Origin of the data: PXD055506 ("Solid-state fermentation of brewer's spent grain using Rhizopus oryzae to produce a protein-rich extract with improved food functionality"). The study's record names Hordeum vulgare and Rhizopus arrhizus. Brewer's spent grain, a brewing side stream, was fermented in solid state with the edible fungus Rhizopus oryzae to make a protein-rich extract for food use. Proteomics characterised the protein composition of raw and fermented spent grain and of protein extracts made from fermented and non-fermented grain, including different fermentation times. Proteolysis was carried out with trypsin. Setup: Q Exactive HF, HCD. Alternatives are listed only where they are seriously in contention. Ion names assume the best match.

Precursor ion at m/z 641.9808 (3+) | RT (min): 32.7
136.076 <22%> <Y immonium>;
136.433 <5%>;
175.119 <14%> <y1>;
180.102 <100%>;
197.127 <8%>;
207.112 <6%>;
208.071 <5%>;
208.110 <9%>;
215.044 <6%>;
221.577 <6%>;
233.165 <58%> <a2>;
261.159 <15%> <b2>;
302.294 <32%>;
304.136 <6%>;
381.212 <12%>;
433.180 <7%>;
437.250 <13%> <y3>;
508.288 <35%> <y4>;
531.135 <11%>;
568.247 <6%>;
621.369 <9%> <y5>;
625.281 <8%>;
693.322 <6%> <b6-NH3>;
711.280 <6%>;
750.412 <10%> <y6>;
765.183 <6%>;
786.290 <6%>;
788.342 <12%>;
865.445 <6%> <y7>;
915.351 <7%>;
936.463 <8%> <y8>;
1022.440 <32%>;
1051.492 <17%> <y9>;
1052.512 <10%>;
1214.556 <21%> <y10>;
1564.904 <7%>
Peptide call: FLQPSHYDADEIAYVR
Chance of being right: 99%
Modifications: none; Elemental formula: C88H126N22O27; Mass error: +2.2 ppm; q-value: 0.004; Species: Hordeum vulgare; Measured neutral mass: 1922.921 Da; Order not fixed by the main ion series: F1-L2, Q3-H6, Y14-V15